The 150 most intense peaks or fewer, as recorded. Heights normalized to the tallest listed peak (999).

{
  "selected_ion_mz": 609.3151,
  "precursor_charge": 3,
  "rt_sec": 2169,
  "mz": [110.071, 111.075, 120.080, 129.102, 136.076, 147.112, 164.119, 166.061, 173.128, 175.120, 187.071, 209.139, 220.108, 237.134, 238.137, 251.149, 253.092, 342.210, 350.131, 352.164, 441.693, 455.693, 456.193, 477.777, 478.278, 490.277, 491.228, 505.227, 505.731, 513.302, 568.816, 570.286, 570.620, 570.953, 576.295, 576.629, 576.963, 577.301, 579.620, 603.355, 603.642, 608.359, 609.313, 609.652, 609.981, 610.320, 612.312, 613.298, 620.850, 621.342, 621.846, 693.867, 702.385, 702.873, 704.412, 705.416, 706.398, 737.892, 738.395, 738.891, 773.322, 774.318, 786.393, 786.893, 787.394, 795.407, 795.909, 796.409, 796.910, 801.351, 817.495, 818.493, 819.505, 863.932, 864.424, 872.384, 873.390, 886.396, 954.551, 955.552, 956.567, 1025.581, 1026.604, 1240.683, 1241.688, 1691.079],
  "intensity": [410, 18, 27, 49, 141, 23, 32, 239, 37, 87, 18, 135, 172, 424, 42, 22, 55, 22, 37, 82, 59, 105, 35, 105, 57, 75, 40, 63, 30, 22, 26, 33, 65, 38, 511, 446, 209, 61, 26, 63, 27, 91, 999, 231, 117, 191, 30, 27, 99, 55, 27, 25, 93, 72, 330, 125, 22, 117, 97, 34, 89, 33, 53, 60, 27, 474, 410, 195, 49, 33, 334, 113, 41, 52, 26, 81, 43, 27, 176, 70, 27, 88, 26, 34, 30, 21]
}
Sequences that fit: {"VHDAYSQAHLTLMALR": "very high"}
Chemical formula: C80H128N24O23S
Precursor mass error: -3.8 ppm
Share of listed intensity explained: 83%
Bond coverage: 12 of 15
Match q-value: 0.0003
Taxon: Homo sapiens
Neutral mass: 1824.923 Da
Specificity: one end was not made by the enzyme
Order not shown by the fragments: S6-Q7, M13-L15
Peak identities:
- H immonium, 110.071
- H immonium+i, 111.075
- Y immonium, 136.076
- y1, 175.120
- DA internal, 187.071
- a2, 209.139
- b2, 237.134
- b2+i, 238.137
- HL internal, 251.149
- HD internal, 253.092
- y3-NH3, 342.210
- DAY internal, 350.131
- b3, 352.164
- y8²⁺, 477.777
- y8²⁺+i, 478.278
- y4, 490.277
- b9²⁺, 505.227
- b9²⁺+i, 505.731
- y9²⁺, 513.302
- y10-NH3²⁺, 568.816
- y15³⁺, 576.295
- y15³⁺+i, 576.629
- y15³⁺+2i, 576.963
- y15³⁺+3i, 577.301
- y5, 603.355
- prec-NH3³⁺, 603.642
- prec³⁺, 609.313
- prec³⁺+i, 609.652
- prec³⁺+2i, 609.981
- prec³⁺+3i, 610.320
- y11²⁺, 620.850
- y12-NH3²⁺, 693.867
- y12²⁺, 702.385
- y6, 704.412
- y6+i, 705.416
- y13²⁺, 737.892
- y13²⁺+i, 738.395
- y13²⁺+2i, 738.891
- y14-H2O²⁺, 786.393
- y14-NH3²⁺, 786.893
- y14-NH3²⁺+i, 787.394
- y14²⁺, 795.407
- y14²⁺+i, 795.909
- y14²⁺+2i, 796.409
- y14²⁺+3i, 796.910
- b7, 801.351
- y7, 817.495
- y7+i, 818.493
- y15²⁺, 863.932
- b8, 872.384
- b8+i, 873.390
- y8, 954.551
- y8+i, 955.552
- y9, 1025.581
- y11, 1240.683
- y11+i, 1241.688

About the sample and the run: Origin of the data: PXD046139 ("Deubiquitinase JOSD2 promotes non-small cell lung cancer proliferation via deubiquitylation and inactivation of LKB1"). Sample organism: Homo sapiens. Sample conditions: material: cell lysate affinity pull-down. Enzymatic digestion was performed using trypsin. Mass spectrometer Q Exactive Plus, fragmentation HCD.